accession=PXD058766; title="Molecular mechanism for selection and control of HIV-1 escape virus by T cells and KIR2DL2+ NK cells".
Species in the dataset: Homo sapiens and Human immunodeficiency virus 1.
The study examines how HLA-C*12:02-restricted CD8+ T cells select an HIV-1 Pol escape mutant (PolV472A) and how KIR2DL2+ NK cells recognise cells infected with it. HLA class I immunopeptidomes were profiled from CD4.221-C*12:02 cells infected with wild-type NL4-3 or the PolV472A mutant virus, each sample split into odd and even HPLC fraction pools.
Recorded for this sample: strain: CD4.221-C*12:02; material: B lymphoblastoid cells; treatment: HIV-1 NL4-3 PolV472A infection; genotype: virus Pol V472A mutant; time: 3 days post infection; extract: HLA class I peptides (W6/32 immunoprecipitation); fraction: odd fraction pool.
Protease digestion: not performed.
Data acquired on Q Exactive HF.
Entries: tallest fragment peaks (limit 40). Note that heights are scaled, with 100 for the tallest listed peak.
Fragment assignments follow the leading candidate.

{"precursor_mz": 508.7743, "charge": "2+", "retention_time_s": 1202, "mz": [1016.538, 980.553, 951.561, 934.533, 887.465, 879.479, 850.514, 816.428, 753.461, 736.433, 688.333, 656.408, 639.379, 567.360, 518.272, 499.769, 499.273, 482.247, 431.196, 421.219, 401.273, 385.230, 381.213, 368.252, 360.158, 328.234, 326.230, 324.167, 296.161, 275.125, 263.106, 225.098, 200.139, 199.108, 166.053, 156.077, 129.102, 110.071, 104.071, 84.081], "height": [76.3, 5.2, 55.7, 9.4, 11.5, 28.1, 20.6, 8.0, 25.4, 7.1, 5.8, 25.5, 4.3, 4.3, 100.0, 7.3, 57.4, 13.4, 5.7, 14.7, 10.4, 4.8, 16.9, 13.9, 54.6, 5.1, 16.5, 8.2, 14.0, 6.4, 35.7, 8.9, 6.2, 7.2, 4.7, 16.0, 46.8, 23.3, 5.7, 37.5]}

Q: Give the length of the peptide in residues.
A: A total of 9 residues.

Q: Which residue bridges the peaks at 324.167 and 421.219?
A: The two peaks differ by 97.052; this matches proline (P), residue mass 97.053.

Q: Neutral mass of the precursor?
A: That works out to 1015.534 Da: (m/z − 1.00728) × 2.

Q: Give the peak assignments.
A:
m/z 518.272: y(5)
m/z 1016.538: precursor
m/z 499.273: b(4)
m/z 110.071: H immonium
m/z 156.077: y(1)
m/z 421.219: y(4)
m/z 482.247: b(4)-NH3
m/z 324.167: y(3)
m/z 499.769: precursor-H2O++

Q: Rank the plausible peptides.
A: RARDPPPAH [99%]
Likely interfering peptide: KAKKEAPPM[+15.9949]/2 at m/z 508.29, with y(1) 166.053, b(2) 200.139, y(2) 263.106, b(3) 328.234, y(3) 360.158, y(4) 431.196, b(6) 656.408, y(6) 688.333, b(7) 753.461, y(7) 816.428, b(8) 850.514, y(8) 887.465